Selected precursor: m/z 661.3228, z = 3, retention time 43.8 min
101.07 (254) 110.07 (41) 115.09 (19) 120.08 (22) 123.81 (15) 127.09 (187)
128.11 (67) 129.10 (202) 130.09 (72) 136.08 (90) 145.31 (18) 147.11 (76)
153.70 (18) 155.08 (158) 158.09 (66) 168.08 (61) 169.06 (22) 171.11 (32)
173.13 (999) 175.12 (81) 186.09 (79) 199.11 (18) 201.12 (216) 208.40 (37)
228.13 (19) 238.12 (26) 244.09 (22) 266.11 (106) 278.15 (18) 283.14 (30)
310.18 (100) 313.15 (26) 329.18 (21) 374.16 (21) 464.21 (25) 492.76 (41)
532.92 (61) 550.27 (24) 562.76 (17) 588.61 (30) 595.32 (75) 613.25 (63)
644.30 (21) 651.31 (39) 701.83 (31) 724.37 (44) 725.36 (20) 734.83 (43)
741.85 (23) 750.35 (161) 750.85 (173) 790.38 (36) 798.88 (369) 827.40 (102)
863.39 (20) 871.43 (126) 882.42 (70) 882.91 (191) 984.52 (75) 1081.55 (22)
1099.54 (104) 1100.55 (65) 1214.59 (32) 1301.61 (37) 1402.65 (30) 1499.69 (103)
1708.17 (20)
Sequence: TVQGPPTSDDIFEREYK
How sure: 0.99
Modified residues: none
Theoretical neutral mass: 1980.9429 Da
Mass error: +1.9 ppm
Intensity explained: 83%
Bond coverage: 14 of 16
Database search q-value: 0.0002
Protein match: Ornithine aminotransferase, mitochondrial (OAT, P04181)
Position in protein: 33-49
Organism: Homo sapiens
Measured neutral mass: 1980.947 Da
Identified fragments:
| m/z | ion |
|---|---|
| 147.11 | y1 |
| 310.18 | y2 |
| 595.32 | y4 |
| 724.37 | y5 |
| 871.43 | y6 |
| 984.52 | y7 |
| 492.76 | y7++ |
| 1099.54 | y8 |
| 550.27 | y8++ |
| 1214.59 | y9 |
| 1301.61 | y10 |
| 651.31 | y10++ |
| 1402.65 | y11 |
| 701.83 | y11++ |
| 1499.69 | y12 |
| 750.35 | y12++ |
| 798.88 | y13++ |
| 827.40 | y14++ |
| 201.12 | b2 |
| 329.18 | b3 |
| 129.10 | y1-H2O |
| 130.09 | y1-NH3 |
| 1081.55 | y8-H2O |
| 741.85 | y12-NH3++ |
| 790.38 | y13-NH3++ |
| 882.42 | y15-H2O++ |
| 882.91 | y15-NH3++ |
| 173.13 | a2 |
| 127.09 | internal-GP-CO |
| 155.08 | internal-GP |
| 158.09 | internal-QG-CO |
| 171.11 | internal-PT-CO |
| 186.09 | internal-QG |
| 199.11 | internal-PT |
| 228.13 | internal-VQ |
| 283.14 | internal-QGP |
| 613.25 | internal-PPTSDD |
| 101.07 | imm. Q |
| 120.08 | imm. F |
| 136.08 | imm. Y |
| 750.85 | y12++ iso1 |

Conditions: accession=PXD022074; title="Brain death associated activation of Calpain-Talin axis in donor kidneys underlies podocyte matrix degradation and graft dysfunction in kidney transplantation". Taxon: Homo sapiens. Digestion was done with trypsin. Acquisition instrument: Q Exactive HF.